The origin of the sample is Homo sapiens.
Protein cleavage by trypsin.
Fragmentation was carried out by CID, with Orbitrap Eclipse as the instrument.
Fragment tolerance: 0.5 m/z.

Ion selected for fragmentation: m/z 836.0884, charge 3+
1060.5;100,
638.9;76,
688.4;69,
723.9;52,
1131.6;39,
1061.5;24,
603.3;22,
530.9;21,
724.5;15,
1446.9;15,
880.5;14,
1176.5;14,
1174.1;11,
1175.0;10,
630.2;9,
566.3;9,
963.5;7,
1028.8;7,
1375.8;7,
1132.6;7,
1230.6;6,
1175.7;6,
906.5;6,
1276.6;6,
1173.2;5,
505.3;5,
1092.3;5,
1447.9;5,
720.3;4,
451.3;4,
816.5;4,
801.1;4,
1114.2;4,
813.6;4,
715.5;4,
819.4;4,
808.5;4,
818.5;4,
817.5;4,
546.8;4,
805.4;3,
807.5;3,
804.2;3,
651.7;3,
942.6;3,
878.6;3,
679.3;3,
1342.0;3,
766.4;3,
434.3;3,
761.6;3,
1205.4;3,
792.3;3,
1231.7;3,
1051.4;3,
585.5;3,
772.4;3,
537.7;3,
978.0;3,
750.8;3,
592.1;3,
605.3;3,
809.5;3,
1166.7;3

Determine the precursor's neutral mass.
The m/z less the proton mass (1.00728), all multiplied by 3, is 2505.243 Da.

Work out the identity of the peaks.
605.3 (y5), 720.3 (y6), 819.4 (y7), 906.5 (y8), 963.5 (y9), 1060.5 (y10), 530.9 (y10^2+), 1131.6 (y11), 566.3 (y11^2+), 1230.6 (y12), 505.3 (b2), 766.4 (b5), 880.5 (b6), 603.3 (b9^2+), 1276.6 (b10), 638.9 (b10^2+), 1375.8 (b11), 688.4 (b11^2+), 1446.9 (b12), 723.9 (b12^2+), 801.1 (b14^2+), 1166.7 (b21^2+), 1061.5 (y10 13C), 1132.6 (y11 13C), 1231.7 (y12 13C), 1447.9 (b12 13C)

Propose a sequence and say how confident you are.
1) [+304.2071]-SISSSNPDLAVAPGSVDDEVSR (99%)

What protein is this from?
Dedicator of cytokinesis protein 6 (DOCK6, Q96HP0), residues 880 to 901.

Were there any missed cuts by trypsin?
It has none.